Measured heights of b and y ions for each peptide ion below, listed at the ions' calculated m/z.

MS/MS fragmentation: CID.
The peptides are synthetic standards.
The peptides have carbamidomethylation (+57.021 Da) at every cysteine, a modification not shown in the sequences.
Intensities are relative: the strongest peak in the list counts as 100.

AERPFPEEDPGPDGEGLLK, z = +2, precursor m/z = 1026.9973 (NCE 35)
<peaks>
1906.8817 <1> [b18+]
1793.7977 <1> [b17+]
1696.8065 <1> [y16+]
1680.7136 <1> [b16+]
1623.6921 <2> [b15+]
1599.7537 <1> [y15+]
1494.6495 <1> [b14+]
1452.6853 <1> [y14+]
1437.6281 <15> [b13+]
1355.6326 <1> [y13+]
1322.6012 <1> [b12+]
1226.5900 <2> [y12+]
1225.5483 <2> [b11+]
1168.5270 <1> [b10+]
1097.5474 <2> [y11+]
1071.4741 <100> [b9+]
991.4787 <1> [y18++]
982.5204 <84> [y10+]
956.4472 <4> [b8+]
953.9445 <6> [b18++]
926.9574 <3> [y17++]
897.4025 <4> [b17++]
885.4677 <1> [y9+]
848.9069 <1> [y16++]
840.8605 <2> [b16++]
828.4462 <3> [y8+]
827.4046 <3> [b7+]
812.3497 <1> [b15++]
800.3805 <1> [y15++]
747.8284 <1> [b14++]
731.3934 <1> [y7+]
726.8463 <1> [y14++]
719.3177 <1> [b13++]
698.3621 <1> [b6+]
678.3199 <1> [y13++]
616.3665 <13> [y6+]
613.2778 <1> [b11++]
601.3093 <2> [b5+]
559.3450 <1> [y5+]
549.2773 <1> [y11++]
454.2408 <1> [b4+]
443.2375 <1> [y9++]
430.3024 <2> [y4+]
373.2809 <1> [y3+]
357.1881 <1> [b3+]
</peaks>

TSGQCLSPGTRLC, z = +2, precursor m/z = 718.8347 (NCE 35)
<peaks>
1258.6208 <7> [b12+]
1248.5824 <1> [y11+]
1191.5609 <1> [y10+]
1145.5367 <5> [b11+]
1063.5023 <11> [y9+]
989.4357 <3> [b10+]
903.4717 <10> [y8+]
888.3880 <2> [b9+]
831.3665 <1> [b8+]
790.3876 <46> [y7+]
734.3138 <9> [b7+]
703.3556 <100> [y6+]
668.3109 <2> [y12++]
647.2817 <12> [b6+]
629.8141 <20> [b12++]
624.7948 <14> [y11++]
606.3028 <4> [y5+]
596.2841 <2> [y10++]
573.2720 <4> [b11++]
549.2814 <2> [y4+]
534.1977 <3> [b5+]
532.2548 <1> [y9++]
452.2395 <1> [y8++]
448.2337 <8> [y3+]
374.1670 <3> [b4+]
352.1814 <1> [y6++]
292.1326 <3> [y2+]
246.1084 <1> [b3+]
</peaks>

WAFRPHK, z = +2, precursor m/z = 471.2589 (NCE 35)
<peaks>
795.4049 <100> [b6+]
755.4311 <27> [y6+]
684.3940 <90> [y5+]
658.3460 <3> [b5+]
561.2932 <30> [b4+]
537.3256 <16> [y4+]
405.1921 <7> [b3+]
398.2061 <43> [b6++]
381.2245 <16> [y3+]
378.2192 <21> [y6++]
342.7007 <12> [y5++]
329.6766 <1> [b5++]
284.1717 <2> [y2+]
281.1502 <1> [b4++]
269.1664 <1> [y4++]
258.1237 <32> [b2+]
147.1128 <14> [y1+]
</peaks>

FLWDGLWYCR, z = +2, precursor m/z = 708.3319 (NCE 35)
<peaks>
1268.5881 <1> [y9+]
1241.5448 <9> [b9+]
1155.5040 <88> [y8+]
1081.5142 <14> [b8+]
969.4247 <55> [y7+]
918.4509 <35> [b7+]
854.3978 <59> [y6+]
797.3763 <16> [y5+]
732.3715 <34> [b6+]
684.2922 <99> [y4+]
634.7977 <6> [y9++]
619.2875 <8> [b5+]
578.2557 <100> [y8++]
562.2660 <28> [b4+]
498.2129 <69> [y3+]
485.2160 <1> [y7++]
447.2391 <11> [b3+]
399.1918 <1> [y5++]
335.1496 <20> [y2+]
261.1598 <19> [b2+]
</peaks>

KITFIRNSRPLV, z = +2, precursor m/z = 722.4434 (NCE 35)
<peaks>
1326.8004 <1> [b11+]
1315.7844 <3> [y11+]
1213.7164 <1> [b10+]
1202.7004 <5> [y10+]
1116.6637 <8> [b9+]
1101.6527 <4> [y9+]
960.5625 <8> [b8+]
954.5844 <5> [y8+]
873.5305 <11> [b7+]
841.5002 <4> [y7+]
759.4875 <13> [b6+]
685.3992 <35> [y6+]
663.9039 <100> [b11++]
658.3959 <37> [y11++]
607.3618 <14> [b10++]
603.3865 <9> [b5+]
601.8538 <10> [y10++]
571.3562 <16> [y5+]
558.8354 <52> [b9++]
551.3300 <12> [y9++]
490.3024 <4> [b4+]
484.3242 <5> [y4+]
437.2689 <1> [b7++]
421.2538 <2> [y7++]
380.2474 <1> [b6++]
343.2340 <4> [b3+]
343.2032 <4> [y6++]
328.2231 <11> [y3+]
242.1863 <3> [b2+]
231.1703 <2> [y2+]
</peaks>

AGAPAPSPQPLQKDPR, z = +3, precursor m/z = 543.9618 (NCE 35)
<peaks>
1115.5844 <1> [b12+]
987.5258 <1> [b11+]
779.9205 <1> [y15++]
777.3890 <1> [b9+]
756.4363 <1> [y6+]
751.4097 <1> [y14++]
728.3832 <1> [b15++]
715.8912 <19> [y13++]
679.8568 <100> [b14++]
667.3647 <2> [y12++]
649.3304 <1> [b8+]
643.3522 <1> [y5+]
631.8462 <27> [y11++]
583.3198 <1> [y10++]
552.2776 <1> [b7+]
539.8038 <1> [y9++]
515.2936 <1> [y4+]
491.2774 <1> [y8++]
387.1987 <1> [y3+]
368.1928 <7> [b5+]
322.1797 <1> [y5++]
297.1557 <1> [b4+]
272.1717 <42> [y2+]
258.1505 <1> [y4++]
200.1030 <2> [b3+]
194.1030 <1> [y3++]
175.1190 <1> [y1+]
</peaks>

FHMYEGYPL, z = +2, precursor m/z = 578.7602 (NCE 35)
<peaks>
1025.4186 <1> [b8+]
1009.4448 <1> [y8+]
928.3658 <100> [b7+]
872.3859 <1> [y7+]
765.3025 <1> [b6+]
741.3454 <1> [y6+]
708.2810 <4> [b5+]
579.2384 <1> [b4+]
513.2129 <20> [b8++]
505.2260 <3> [y8++]
464.6866 <2> [b7++]
449.2395 <3> [y4+]
416.1751 <3> [b3+]
392.2180 <1> [y3+]
383.1549 <1> [b6++]
354.6441 <1> [b5++]
290.1228 <1> [b4++]
285.1346 <1> [b2+]
229.1547 <53> [y2+]
</peaks>

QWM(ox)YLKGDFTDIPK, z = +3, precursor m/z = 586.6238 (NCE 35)
<peaks>
1185.5398 <1> [b9+]
1133.6201 <1> [y10+]
1038.4713 <1> [b8+]
1020.5360 <2> [y9+]
923.4444 <1> [b7+]
892.4411 <36> [y8+]
866.4229 <1> [b6+]
835.4196 <7> [y7+]
815.4027 <11> [y13++]
806.3792 <8> [b13++]
757.8528 <7> [b12++]
738.3279 <6> [b5+]
722.3630 <48> [y12++]
720.3926 <55> [y6+]
701.3108 <11> [b11++]
648.8453 <79> [y11++]
643.7974 <2> [b10++]
625.2439 <2> [b4+]
593.2735 <1> [b9++]
573.3243 <24> [y5+]
567.3137 <42> [y10++]
519.7393 <3> [b8++]
510.7717 <100> [y9++]
472.2766 <15> [y4+]
462.2258 <2> [b7++]
462.1806 <2> [b3+]
360.7000 <6> [y6++]
357.2496 <41> [y3+]
315.1452 <2> [b2+]
287.1658 <4> [y5++]
244.1656 <26> [y2+]
236.6419 <1> [y4++]
179.1284 <1> [y3++]
</peaks>

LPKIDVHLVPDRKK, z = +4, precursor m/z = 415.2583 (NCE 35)
<peaks>
1015.6299 <1> [b9+]
916.5615 <1> [b8+]
855.5411 <1> [y7+]
803.4774 <1> [b7+]
772.9672 <1> [y13++]
742.4570 <1> [y6+]
724.4408 <1> [y12++]
692.4090 <1> [b12++]
666.4185 <1> [b6+]
660.3933 <5> [y11++]
643.3886 <6> [y5+]
614.3585 <9> [b11++]
603.8513 <1> [y10++]
567.3501 <37> [b5+]
556.8450 <1> [b10++]
546.3378 <2> [y9++]
546.3358 <2> [y4+]
515.6472 <45> [y13+++]
508.3186 <8> [b9++]
504.6401 <8> [b13+++]
483.2963 <13> [y12+++]
461.9417 <1> [b12+++]
458.7844 <3> [b8++]
452.3231 <6> [b4+]
440.5980 <2> [y11+++]
431.3089 <1> [y3+]
428.2742 <5> [y7++]
402.2423 <6> [b7++]
371.7321 <2> [y6++]
371.5657 <2> [b10+++]
364.5610 <100> [y9+++]
339.2391 <1> [b3+]
339.2148 <1> [b9+++]
333.7129 <1> [b6++]
331.5382 <6> [y8+++]
322.1979 <4> [y5++]
306.1920 <1> [b8+++]
284.1787 <1> [b5++]
275.2078 <1> [y2+]
273.6715 <1> [y4++]
268.4973 <1> [b7+++]
248.1572 <1> [y6+++]
216.1581 <12> [y3++]
215.1344 <1> [y5+++]
211.1441 <2> [b2+]
147.1128 <1> [y1+]
144.4411 <1> [y3+++]
138.1075 <1> [y2++]
</peaks>

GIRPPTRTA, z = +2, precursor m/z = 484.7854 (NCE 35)
<peaks>
879.5159 <1> [b8+]
778.4683 <1> [b7+]
642.3569 <100> [y6+]
622.3671 <4> [b6+]
545.3042 <6> [y5+]
521.3195 <1> [b5+]
456.2747 <3> [y8++]
448.2514 <2> [y4+]
440.2616 <32> [b8++]
424.2667 <2> [b4+]
399.7327 <5> [y7++]
389.7378 <26> [b7++]
347.2037 <1> [y3+]
327.2139 <49> [b3+]
321.6821 <13> [y6++]
273.1557 <1> [y5++]
261.1634 <4> [b5++]
224.6293 <1> [y4++]
191.1026 <2> [y2+]
171.1128 <4> [b2+]
</peaks>

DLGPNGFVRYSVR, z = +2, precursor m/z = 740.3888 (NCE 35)
<peaks>
1305.6586 <3> [b12+]
1251.6593 <1> [y11+]
1206.5902 <1> [b11+]
1194.6378 <1> [y10+]
1119.5582 <1> [b10+]
1097.5851 <1> [y9+]
983.5421 <1> [y8+]
956.4948 <1> [b9+]
926.5207 <1> [y7+]
800.3937 <1> [b8+]
779.4523 <1> [y6+]
701.3253 <1> [b7+]
682.8753 <100> [y12++]
680.3839 <1> [y5+]
653.3329 <1> [b12++]
626.3333 <4> [y11++]
603.7988 <1> [b11++]
597.8226 <1> [y10++]
560.2827 <1> [b10++]
554.2569 <1> [b6+]
549.2961 <1> [y9++]
524.2827 <1> [y4+]
497.2354 <1> [b5+]
492.2747 <1> [y8++]
463.7640 <1> [y7++]
390.2298 <1> [y6++]
383.1925 <1> [b4+]
361.2194 <1> [y3+]
286.1397 <1> [b3+]
274.1874 <1> [y2+]
229.1183 <1> [b2+]
</peaks>

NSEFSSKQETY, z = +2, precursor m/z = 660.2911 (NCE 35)
<peaks>
1205.5321 <1> [y10+]
1138.5011 <15> [b10+]
1118.5000 <9> [y9+]
1037.4534 <51> [b9+]
989.4575 <34> [y8+]
908.4108 <12> [b8+]
842.3890 <38> [y7+]
780.3522 <9> [b7+]
755.3570 <18> [y6+]
668.3250 <9> [y5+]
603.2697 <4> [y10++]
569.7542 <100> [b10++]
565.2253 <6> [b5+]
559.7537 <3> [y9++]
540.2300 <6> [y4+]
519.2303 <9> [b9++]
495.2324 <1> [y8++]
478.1932 <14> [b4+]
454.7090 <2> [b8++]
421.6982 <1> [y7++]
412.1714 <2> [y3+]
390.6798 <1> [b7++]
378.1821 <1> [y6++]
331.1248 <17> [b3+]
283.1288 <28> [y2+]
202.0822 <8> [b2+]
182.0812 <1> [y1+]
</peaks>

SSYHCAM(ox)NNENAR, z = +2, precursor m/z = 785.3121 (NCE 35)
<peaks>
1395.5529 <13> [y11+]
1395.5052 <13> [b12+]
1324.4681 <1> [b11+]
1232.4895 <3> [y10+]
1210.4252 <8> [b10+]
1095.4307 <100> [y9+]
1081.3826 <8> [b9+]
967.3397 <6> [b8+]
935.4000 <65> [y8+]
864.3629 <23> [y7+]
853.2968 <18> [b7+]
741.7961 <16> [y12++]
717.3275 <34> [y6+]
706.2614 <31> [b6+]
698.2801 <41> [y11++]
698.2562 <41> [b12++]
662.7377 <4> [b11++]
635.2242 <36> [b5+]
616.7484 <77> [y10++]
603.2845 <8> [y5+]
548.2189 <11> [y9++]
541.1949 <2> [b9++]
489.2416 <8> [y4+]
475.1936 <27> [b4+]
468.2036 <3> [y8++]
427.1520 <2> [b7++]
360.1990 <6> [y3+]
338.1347 <1> [b3+]
246.1561 <10> [y2+]
</peaks>